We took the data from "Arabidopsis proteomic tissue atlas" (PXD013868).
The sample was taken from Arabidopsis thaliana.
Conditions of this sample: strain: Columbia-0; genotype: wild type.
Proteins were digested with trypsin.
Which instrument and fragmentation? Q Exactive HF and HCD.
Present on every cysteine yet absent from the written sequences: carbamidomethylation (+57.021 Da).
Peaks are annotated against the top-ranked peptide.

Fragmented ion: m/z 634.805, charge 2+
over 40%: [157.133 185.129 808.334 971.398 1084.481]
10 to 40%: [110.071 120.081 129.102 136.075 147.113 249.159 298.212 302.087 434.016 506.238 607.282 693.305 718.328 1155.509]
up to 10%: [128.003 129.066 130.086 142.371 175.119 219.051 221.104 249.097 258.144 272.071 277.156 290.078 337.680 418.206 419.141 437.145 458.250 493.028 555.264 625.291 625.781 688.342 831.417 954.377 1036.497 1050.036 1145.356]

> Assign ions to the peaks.
147.113 -> y1 +K | 693.305 -> y6 | 808.334 -> y7 +D | 971.398 -> y8 +Y | 1084.481 -> y9 +I | 1155.509 -> y10 +A | 185.129 -> b2 +IA | 298.212 -> b3 +I | 129.102 -> y1-H2O | 130.086 -> y1-NH3 | 258.144 -> y2-H2O | 954.377 -> y8-NH3 | 157.133 -> a2 | 249.159 -> int. IY-CO | 277.156 -> int. IY | 136.075 -> immonium Y

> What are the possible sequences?
IAIYDSNSEEK
Match probability: 99%

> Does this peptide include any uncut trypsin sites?
No missed sites.

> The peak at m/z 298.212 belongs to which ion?
m/z 298.212 is labelled b3, which refers to the first 3 residues (IAI), charge 1+.